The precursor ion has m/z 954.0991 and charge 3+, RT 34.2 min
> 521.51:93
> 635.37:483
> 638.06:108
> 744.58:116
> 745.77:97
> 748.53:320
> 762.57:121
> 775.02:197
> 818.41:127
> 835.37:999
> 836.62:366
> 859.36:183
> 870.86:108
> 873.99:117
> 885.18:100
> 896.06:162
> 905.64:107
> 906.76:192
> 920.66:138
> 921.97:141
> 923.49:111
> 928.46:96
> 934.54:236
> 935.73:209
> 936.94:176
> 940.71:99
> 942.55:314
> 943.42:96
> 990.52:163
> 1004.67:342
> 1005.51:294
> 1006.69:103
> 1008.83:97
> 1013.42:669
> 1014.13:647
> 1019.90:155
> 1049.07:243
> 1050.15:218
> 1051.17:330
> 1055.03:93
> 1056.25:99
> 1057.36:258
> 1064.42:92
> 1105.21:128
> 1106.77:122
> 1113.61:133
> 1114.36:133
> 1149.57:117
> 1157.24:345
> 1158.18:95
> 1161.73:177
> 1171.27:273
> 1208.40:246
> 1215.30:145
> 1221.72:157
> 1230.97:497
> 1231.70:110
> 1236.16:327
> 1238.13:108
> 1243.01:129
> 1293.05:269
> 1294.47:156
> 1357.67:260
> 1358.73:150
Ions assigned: 635.37 (y5), 748.53 (y6), 835.37 (y7), 906.76 (y16^2+), 1106.77 (y20^2+), 1157.24 (y21^2+), 1230.97 (y22^2+), 762.57 (b7), 870.86 (b16^2+), 928.46 (b17^2+), 1013.42 (b19^2+), 1057.36 (b20^2+), 1113.61 (b21^2+), 1236.16 (b23^2+), 1293.05 (b24^2+), 1357.67 (b25^2+), 818.41 (y7-NH3), 1004.67 (b19-H2O^2+), 934.54 (y8 or b9)
Possible identities:
#1 GETIFTIDGDDAKDFDDAVSLNMNEK	99%
PTMs: none | Calculated monoisotopic mass: 2859.2756 Da | Error: -0.1 ppm | Share of listed intensity explained: 44% | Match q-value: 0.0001 | Protein: Ribonuclease R (rnr, A0AAC9W415) | Residues: 254-279 | Species: Eubacterium limosum | Observed mass: 2859.275 Da

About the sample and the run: Sample source (organism): Eubacterium limosum. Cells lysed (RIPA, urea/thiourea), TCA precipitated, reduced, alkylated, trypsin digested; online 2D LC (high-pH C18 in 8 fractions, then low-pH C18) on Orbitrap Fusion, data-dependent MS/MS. The sample: strain: ATCC 8486; genome: CP019962.1; material: cells; treatment: gamma-butyrobetaine as growth substrate; dose: 50 mM; medium: defined anaerobic low salt medium. The proteins underwent trypsin digestion. Mass spectrometer: Orbitrap Fusion. Fragments were measured at unit resolution, so match them within 0.5 m/z.